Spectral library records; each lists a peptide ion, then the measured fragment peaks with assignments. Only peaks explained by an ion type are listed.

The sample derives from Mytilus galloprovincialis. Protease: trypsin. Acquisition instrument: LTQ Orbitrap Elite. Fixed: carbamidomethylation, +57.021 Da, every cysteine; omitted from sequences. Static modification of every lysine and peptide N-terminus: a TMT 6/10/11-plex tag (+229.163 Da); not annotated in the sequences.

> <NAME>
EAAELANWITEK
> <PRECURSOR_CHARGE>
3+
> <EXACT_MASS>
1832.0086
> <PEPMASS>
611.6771
# mz;Relative intensity;label
159.091;94;imm W
230.170;21;cleaved tag
376.273;18;y(1)
505.320;23;y(2)
606.365;100;y(3)
630.329;91;b(4)
719.449;15;y(4)
743.411;60;b(5)
814.451;46;b(6)
928.491;44;b(7)
$$$$
Confidence: confident